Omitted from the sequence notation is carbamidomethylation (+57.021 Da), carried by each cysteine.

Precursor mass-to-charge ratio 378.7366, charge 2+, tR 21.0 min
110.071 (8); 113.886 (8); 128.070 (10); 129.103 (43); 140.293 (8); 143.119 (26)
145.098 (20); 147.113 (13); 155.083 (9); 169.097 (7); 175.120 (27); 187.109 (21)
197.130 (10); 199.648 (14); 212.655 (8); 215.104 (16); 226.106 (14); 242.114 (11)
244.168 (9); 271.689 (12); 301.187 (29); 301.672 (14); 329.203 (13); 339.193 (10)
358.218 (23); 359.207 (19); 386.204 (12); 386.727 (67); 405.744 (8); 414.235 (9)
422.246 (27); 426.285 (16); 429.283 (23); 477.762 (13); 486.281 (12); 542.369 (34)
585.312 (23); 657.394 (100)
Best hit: VDLKGPK, probability 50%; VDIKGPK, probability 50%
The sequence fits with Ile and with Leu.
Precursor neutral mass: 755.459 Da
Labelled peaks, taking the likeliest candidate:
657.39: y6+
129.10: y1-H2O+
542.37: y5+
301.19: y3+
429.28: y4+
187.11: a2+
215.10: b2+
329.20: y6++
147.11: y1+
271.69: y5++
414.24: int. DLKG
244.17: y2+

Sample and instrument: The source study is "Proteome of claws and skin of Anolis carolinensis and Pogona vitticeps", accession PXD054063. Species listed for the study: Anolis carolinensis and Pogona vitticeps. Recorded for this sample: material: back skin. Proteins were digested with trypsin. The instrument in this experiment was Orbitrap Exploris 480; ions were fragmented by HCD.